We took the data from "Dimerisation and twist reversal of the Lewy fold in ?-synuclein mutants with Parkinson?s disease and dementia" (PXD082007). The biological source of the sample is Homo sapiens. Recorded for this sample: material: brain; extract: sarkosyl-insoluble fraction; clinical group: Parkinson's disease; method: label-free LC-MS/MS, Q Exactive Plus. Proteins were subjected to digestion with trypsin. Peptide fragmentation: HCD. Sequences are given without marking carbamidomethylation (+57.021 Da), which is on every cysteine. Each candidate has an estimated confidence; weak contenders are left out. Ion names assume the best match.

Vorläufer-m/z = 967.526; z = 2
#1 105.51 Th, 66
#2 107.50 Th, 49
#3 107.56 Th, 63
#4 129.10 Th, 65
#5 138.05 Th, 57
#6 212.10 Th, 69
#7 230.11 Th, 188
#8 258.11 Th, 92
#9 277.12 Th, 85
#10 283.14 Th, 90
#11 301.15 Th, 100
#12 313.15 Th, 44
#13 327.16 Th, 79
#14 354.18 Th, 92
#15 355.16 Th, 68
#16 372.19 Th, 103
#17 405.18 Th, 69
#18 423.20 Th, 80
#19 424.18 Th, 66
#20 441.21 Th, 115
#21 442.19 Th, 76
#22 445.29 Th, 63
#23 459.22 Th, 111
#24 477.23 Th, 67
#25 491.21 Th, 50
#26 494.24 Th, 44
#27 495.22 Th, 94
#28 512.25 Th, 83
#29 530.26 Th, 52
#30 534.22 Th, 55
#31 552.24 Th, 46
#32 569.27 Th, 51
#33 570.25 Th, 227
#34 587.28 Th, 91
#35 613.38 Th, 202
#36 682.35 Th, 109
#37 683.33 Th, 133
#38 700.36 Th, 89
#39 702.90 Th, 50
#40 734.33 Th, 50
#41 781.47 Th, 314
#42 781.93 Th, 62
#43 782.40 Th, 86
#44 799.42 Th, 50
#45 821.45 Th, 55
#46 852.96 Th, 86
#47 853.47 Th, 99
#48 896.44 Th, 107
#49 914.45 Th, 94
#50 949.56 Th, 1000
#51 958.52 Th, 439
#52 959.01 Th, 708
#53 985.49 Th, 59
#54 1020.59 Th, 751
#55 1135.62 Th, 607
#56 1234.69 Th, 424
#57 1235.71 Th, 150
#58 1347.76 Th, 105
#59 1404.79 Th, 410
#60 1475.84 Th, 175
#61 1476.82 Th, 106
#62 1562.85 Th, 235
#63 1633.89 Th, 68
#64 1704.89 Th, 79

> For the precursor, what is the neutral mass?
Taking the proton mass 1.00728 off the m/z and then multiplying by 2 gives 1933.037 Da.

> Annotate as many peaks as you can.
{"y4": 445.29, "y6 +PA": 613.38, "y8 +PA": 781.47, "y10 +PA": 949.56, "y11 +A": 1020.59, "y12 +D": 1135.62, "y13 +V": 1234.69, "y14 +L": 1347.76, "y15 +G": 1404.79, "y15 2+": 702.90, "y16 +A": 1475.84, "y17 +S": 1562.85, "y17 2+": 781.93, "y18 +A": 1633.89, "y19 2+ +A": 852.96, "b2 +QT": 230.11, "b3 +A": 301.15, "b4 +A": 372.19, "b5 +S": 459.22, "b6 +A": 530.26, "b7 +G": 587.28, "b8 +L": 700.36, "b9 +V": 799.42, "b10 +D": 914.45, "b11 +A": 985.49, "y1-H2O": 129.10, "b2-H2O": 212.10, "b3-H2O": 283.14, "b4-H2O": 354.18, "b4-NH3": 355.16, "b5-H2O": 441.21, "b5-NH3": 442.19, "b6-H2O": 512.25, "b7-H2O": 569.27, "b7-NH3": 570.25, "b8-H2O": 682.35, "b8-NH3": 683.33, "b9-NH3": 782.40, "b10-H2O": 896.44, "precursor-H2O 2+": 958.52, "precursor-NH3 2+": 959.01, "y19 2+ iso1": 853.47}

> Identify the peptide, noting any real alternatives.
QTAASAGLVDAPAPAPAAARK
Posterior probability: 99%
Also possible: nothing close

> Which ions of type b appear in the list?
b2, b3, b4, b5, b6, b7, b8, b9, b10 and b11.